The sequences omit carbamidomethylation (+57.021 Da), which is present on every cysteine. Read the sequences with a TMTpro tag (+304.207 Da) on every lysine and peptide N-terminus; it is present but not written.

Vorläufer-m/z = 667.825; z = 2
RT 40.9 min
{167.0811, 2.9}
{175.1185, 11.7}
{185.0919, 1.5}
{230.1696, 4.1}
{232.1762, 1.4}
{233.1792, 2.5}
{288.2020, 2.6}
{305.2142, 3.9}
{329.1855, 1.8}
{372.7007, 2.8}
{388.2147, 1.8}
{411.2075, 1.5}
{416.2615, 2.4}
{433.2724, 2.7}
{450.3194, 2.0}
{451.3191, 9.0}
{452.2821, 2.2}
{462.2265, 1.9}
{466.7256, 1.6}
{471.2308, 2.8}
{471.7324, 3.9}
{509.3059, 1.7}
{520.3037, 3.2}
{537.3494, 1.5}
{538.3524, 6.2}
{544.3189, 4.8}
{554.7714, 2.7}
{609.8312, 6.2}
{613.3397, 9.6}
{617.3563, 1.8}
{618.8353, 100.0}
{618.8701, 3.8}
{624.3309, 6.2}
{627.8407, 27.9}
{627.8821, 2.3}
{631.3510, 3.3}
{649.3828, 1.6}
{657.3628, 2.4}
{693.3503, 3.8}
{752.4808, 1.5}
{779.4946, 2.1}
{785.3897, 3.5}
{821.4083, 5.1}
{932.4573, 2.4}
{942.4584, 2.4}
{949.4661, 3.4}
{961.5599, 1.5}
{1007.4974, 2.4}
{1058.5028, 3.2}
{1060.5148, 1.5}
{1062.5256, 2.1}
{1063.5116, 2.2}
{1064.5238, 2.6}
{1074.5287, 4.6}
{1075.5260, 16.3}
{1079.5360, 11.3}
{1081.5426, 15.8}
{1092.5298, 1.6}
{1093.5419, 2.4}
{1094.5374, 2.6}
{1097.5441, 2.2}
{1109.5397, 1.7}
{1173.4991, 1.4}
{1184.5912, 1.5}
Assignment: FGDS[+79.9663]QQLR
Reliability: 0.99
Theoretical neutral mass: 1333.6352 Da
Matched intensity: 46%
Cleavages seen: 7 of 7
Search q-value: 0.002
Neutral mass: 1333.635 Da
Stretches of unproven order: none
Labelled peaks:
{167.0811, 2.9} "?"
{175.1185, 11.7} "y1"
{185.0919, 1.5} "?"
{230.1696, 4.1} "?"
{232.1762, 1.4} "?"
{233.1792, 2.5} "?"
{288.2020, 2.6} "y2"
{305.2142, 3.9} "cleaved tag"
{329.1855, 1.8} "?"
{372.7007, 2.8} "?"
{388.2147, 1.8} "?"
{411.2075, 1.5} "?"
{416.2615, 2.4} "y3"
{433.2724, 2.7} "?"
{450.3194, 2.0} "?"
{451.3191, 9.0} "?"
{452.2821, 2.2} "b1"
{462.2265, 1.9} "?"
{466.7256, 1.6} "?"
{471.2308, 2.8} "?"
{471.7324, 3.9} "?"
{509.3059, 1.7} "b2"
{520.3037, 3.2} "?"
{537.3494, 1.5} "?"
{538.3524, 6.2} "?"
{544.3189, 4.8} "y4"
{554.7714, 2.7} "?"
{609.8312, 6.2} "?"
{613.3397, 9.6} "y5-H3PO4"
{617.3563, 1.8} "?"
{618.8353, 100.0} "parent-H3PO4 2+"
{618.8701, 3.8} "?"
{624.3309, 6.2} "b3"
{627.8407, 27.9} "?"
{627.8821, 2.3} "?"
{631.3510, 3.3} "?"
{649.3828, 1.6} "?"
{657.3628, 2.4} "?"
{693.3503, 3.8} "b4-H3PO4"
{752.4808, 1.5} "?"
{779.4946, 2.1} "?"
{785.3897, 3.5} "y7-H3PO4"
{821.4083, 5.1} "b5-H3PO4"
{932.4573, 2.4} "?"
{942.4584, 2.4} "?"
{949.4661, 3.4} "b6-H3PO4"
{961.5599, 1.5} "?"
{1007.4974, 2.4} "?"
{1058.5028, 3.2} "?"
{1060.5148, 1.5} "?"
{1062.5256, 2.1} "?"
{1063.5116, 2.2} "?"
{1064.5238, 2.6} "?"
{1074.5287, 4.6} "?"
{1075.5260, 16.3} "?"
{1079.5360, 11.3} "?"
{1081.5426, 15.8} "?"
{1092.5298, 1.6} "?"
{1093.5419, 2.4} "?"
{1094.5374, 2.6} "?"
{1097.5441, 2.2} "?"
{1109.5397, 1.7} "?"
{1173.4991, 1.4} "?"
{1184.5912, 1.5} "?"

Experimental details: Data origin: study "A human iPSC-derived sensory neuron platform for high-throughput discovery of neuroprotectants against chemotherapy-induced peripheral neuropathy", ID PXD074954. Taxonomy: Homo sapiens. Sample details: run type: fraction series; extract: Fe-NTA phosphopeptide enrichment; fraction: 4. The peptides come from proteins digested with trypsin. Fragment spectra were generated by HCD and measured on Orbitrap Ascend.